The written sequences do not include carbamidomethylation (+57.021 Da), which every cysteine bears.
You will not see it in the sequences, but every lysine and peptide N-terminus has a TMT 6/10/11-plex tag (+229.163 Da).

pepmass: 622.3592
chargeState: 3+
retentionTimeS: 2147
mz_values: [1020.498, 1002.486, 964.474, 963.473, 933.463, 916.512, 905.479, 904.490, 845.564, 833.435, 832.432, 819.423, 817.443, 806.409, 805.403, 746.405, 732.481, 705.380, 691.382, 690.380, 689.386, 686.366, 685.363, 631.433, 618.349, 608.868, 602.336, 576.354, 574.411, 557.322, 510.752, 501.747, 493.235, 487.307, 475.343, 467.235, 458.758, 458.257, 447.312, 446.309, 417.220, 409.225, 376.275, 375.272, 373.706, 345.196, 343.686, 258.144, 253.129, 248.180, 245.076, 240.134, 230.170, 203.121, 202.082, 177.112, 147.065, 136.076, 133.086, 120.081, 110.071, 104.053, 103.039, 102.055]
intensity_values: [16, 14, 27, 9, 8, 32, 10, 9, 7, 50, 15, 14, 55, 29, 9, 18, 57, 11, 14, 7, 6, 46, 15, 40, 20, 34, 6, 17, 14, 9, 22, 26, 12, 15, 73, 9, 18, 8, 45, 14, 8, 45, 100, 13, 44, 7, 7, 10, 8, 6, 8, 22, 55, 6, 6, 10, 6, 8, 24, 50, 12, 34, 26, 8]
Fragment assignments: 104.053 [M immonium]; 230.170 [intact tag]; 240.134 [int(TGV-H2O)]; 258.144 [int(TGV)]; 376.275 [y1]; 475.343 [y2]; 487.307 [b3]; 574.411 [y3]; 618.349 [b4]; 631.433 [y4]; 705.380 [b5]; 732.481 [y5]; 819.423 [b6]; 845.564 [y6]; 933.463 [b7]; 1002.486 [b8-H2O]; 1020.498 [b8]
Putative peptide: VASMSNNSITGVVK
P(correct): 99%
Competing matches: nothing close
Mods: only the fixed ones
Molecular formula: C74[13C]8H143N19[15N]2O25S
Precursor mass error: +3.4 ppm
Bonds covered: 11 of 13
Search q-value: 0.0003
Specificity: one end was not made by the enzyme

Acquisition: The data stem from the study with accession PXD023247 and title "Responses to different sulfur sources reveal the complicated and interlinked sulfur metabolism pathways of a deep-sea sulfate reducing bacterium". The sample derives from Oceanidesulfovibrio marinus. enzyme=trypsin. For these measurements the instrument was Q Exactive Plus and fragmentation was done by HCD.